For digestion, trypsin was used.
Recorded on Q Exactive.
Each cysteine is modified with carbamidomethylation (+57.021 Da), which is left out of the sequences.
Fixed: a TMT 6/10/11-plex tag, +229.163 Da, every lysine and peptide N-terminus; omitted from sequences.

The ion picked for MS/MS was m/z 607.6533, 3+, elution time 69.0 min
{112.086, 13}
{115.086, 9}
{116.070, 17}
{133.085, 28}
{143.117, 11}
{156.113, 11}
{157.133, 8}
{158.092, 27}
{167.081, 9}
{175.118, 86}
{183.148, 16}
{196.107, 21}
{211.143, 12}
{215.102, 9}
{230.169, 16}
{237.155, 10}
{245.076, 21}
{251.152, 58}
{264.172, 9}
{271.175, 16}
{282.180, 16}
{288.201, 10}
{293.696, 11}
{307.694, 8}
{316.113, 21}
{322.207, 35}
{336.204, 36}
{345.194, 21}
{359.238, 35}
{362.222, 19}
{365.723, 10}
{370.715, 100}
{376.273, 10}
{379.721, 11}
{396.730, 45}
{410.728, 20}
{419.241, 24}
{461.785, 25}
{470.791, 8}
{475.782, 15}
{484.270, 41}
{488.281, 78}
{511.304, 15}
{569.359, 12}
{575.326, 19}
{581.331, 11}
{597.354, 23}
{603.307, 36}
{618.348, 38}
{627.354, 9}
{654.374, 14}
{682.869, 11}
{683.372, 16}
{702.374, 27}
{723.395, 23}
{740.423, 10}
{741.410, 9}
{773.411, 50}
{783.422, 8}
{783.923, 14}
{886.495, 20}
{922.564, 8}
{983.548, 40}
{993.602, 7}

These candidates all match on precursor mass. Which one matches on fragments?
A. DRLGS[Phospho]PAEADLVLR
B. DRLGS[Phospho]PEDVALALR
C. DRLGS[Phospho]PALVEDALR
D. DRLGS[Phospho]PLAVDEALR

Answer: D (DRLGS[Phospho]PLAVDEALR).

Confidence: high
Labelled peaks: immonium R-17 112.086, y1-17 158.092, y1 175.118, internal PL-28 183.148, internal PL 211.143, internal VD 215.102, tag ion 230.169, internal DE 245.076, b2^2+ 251.152, y2-17 271.175, internal PLA 282.180, y2 288.201, b3^2+ 307.694, internal DEA 316.113, b4^2+ 336.204, b1 345.194, y3 359.238, b5-98^2+ 370.715, b6-98^2+ 419.241, b7-98^2+ 475.782, b2-17 484.270, y4 488.281, b8-98^2+ 511.304, b3-17 597.354, y5 603.307, b10-98^2+ 618.348, b4-17 654.374, b11-98^2+ 682.869, b11-98^2+ 13C 683.372, y6 702.374, b5-98 740.423, y7 773.411, y8 886.495, y9 983.548